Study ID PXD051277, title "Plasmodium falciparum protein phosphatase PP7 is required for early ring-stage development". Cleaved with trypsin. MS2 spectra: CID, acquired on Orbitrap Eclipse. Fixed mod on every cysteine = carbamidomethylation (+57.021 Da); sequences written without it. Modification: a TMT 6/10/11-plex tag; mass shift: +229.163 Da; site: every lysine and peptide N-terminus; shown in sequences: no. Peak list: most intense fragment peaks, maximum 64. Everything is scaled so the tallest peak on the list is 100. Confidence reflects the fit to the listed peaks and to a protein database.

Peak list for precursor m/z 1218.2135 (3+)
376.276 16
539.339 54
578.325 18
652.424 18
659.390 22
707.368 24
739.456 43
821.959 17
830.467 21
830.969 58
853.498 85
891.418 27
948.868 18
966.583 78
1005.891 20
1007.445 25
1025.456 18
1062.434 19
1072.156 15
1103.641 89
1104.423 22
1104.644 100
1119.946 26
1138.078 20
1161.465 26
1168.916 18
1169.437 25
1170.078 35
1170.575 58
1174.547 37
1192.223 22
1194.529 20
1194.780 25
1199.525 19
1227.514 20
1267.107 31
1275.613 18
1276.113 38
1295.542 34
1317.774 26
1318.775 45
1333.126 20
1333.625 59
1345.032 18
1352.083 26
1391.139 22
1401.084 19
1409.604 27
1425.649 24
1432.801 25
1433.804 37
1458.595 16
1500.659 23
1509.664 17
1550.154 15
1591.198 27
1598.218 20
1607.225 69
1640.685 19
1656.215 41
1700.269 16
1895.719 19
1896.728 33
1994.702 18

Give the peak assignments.
m/z 1104.644: y7 iso1
m/z 1103.641: y7
m/z 853.498: y5
m/z 966.583: y6
m/z 539.339: y2
m/z 739.456: y4
m/z 1433.804: y10 iso1
m/z 1896.728: b14-H3PO4 iso1
m/z 891.418: b6-H3PO4
m/z 1317.774: y9
m/z 1432.801: y10
m/z 707.368: b4
m/z 1104.423: b7
m/z 659.390: y9^2+
m/z 830.467: y12^2+
m/z 1895.719: b14-H3PO4
m/z 652.424: y3
m/z 578.325: b3
m/z 821.959: y12-NH3^2+
m/z 376.276: y1

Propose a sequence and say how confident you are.
NPHES(+79.97)DDEEEEEEDNIDTLHLNSIYK
Certainty: confident, 99%
Other candidates: none close